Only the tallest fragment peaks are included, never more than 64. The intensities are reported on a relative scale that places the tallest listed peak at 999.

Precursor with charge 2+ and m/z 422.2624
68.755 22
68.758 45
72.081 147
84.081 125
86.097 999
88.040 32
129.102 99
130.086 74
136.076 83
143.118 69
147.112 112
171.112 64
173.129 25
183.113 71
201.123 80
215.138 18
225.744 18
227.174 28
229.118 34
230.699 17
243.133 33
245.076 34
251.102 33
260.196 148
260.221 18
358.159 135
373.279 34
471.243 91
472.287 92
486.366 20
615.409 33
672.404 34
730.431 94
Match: LDELLLK (near certain)
Mass error: -1.3 ppm
Bond coverage: 6 of 6
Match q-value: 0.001
Order not fixed by the main ion series: none
What each peak is: 84.081 [imm K-17]; 86.097 [imm L/I]; 88.040 [imm D]; 129.102 [y1-18]; 130.086 [y1-17]; 147.112 [y1]; 201.123 [a2]; 215.138 [int. EL-28]; 227.174 [int. LL]; 229.118 [b2]; 243.133 [int. EL]; 245.076 [int. DE]; 260.196 [y2]; 358.159 [b3]; 373.279 [y3]; 471.243 [b4]; 486.366 [y4]; 615.409 [y5]; 730.431 [y6]

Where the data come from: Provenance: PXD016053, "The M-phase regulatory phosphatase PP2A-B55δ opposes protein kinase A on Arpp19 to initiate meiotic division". Species sampled: Xenopus laevis. Digestion: trypsin. For these measurements the instrument was Q Exactive Plus.